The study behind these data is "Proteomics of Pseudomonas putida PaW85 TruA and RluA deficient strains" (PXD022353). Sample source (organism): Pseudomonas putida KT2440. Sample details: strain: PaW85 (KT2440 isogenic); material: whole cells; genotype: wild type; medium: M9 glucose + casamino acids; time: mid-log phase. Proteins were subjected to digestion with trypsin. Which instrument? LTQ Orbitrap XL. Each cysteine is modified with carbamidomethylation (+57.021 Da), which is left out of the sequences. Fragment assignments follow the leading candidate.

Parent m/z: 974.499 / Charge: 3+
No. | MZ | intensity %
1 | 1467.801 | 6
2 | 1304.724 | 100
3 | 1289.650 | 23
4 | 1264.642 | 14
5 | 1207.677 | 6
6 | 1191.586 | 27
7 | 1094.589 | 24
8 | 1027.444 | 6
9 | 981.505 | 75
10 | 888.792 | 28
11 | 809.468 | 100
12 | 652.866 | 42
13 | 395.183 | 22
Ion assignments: y7 at 809.468, y9 at 981.505, y10 at 1094.589, y11 at 1207.677, y12 at 1304.724, y12^2 at 652.866, y13 at 1467.801, y24^3 at 888.792, b3 at 395.183, b9 at 1027.444
Possible sequences:
1) AWHDTSDTIGKIEYPLIGDPTHVISR	90%
Calculated monoisotopic mass: 2920.4719 Da; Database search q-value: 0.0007; Protein: Alkyl hydroperoxide reductase C (ahpC, Q88K52); Position in protein: 81-106